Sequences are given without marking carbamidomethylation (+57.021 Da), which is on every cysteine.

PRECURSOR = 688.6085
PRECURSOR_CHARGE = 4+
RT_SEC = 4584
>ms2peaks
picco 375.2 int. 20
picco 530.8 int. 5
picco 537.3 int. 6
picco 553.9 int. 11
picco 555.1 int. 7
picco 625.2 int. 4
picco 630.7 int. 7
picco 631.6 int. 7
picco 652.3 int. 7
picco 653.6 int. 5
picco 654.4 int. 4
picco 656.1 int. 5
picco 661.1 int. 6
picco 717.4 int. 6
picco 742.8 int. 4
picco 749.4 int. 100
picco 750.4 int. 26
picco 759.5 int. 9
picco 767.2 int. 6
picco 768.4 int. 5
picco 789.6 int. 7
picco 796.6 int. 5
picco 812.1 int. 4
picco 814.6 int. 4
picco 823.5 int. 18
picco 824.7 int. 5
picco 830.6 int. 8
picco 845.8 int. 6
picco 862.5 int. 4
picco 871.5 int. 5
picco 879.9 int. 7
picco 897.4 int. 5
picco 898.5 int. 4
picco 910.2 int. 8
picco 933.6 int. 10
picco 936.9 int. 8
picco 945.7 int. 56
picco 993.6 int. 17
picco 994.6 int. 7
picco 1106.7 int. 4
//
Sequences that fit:
1) GLAALQYLYLQDNNLQALPDNTFR (secure, 99%)
PTMs: none | Formula: C124H191N33O38
Identified fragments:
m/z 375.2: y6(2+)
m/z 537.3: y4
m/z 553.9: b10(2+)
m/z 652.3: y5
m/z 717.4: b7
m/z 749.4: y6
m/z 750.4: y6 iso1
m/z 759.5: y13(2+)
m/z 789.6: b14(2+)
m/z 823.5: y14(2+)
m/z 830.6: b8
m/z 862.5: y7
m/z 879.9: y15(2+)
m/z 910.2: b16(2+)
m/z 933.6: y8
m/z 936.9: b17-H2O(2+) or b17-NH3(2+)
m/z 945.7: b17(2+)
m/z 993.6: b9
m/z 994.6: b9 iso1
m/z 1106.7: b10

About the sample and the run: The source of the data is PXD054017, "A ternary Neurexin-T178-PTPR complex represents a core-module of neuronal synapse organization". The study's record names Mus musculus and Rattus norvegicus. Sample conditions: material: brain membrane fraction; treatment: affinity purification with anti-RTN4R; method: Orbitrap Elite, CID top10. Protein digestion was performed with trypsin. The fragment scans are low resolution (about ±0.5 m/z).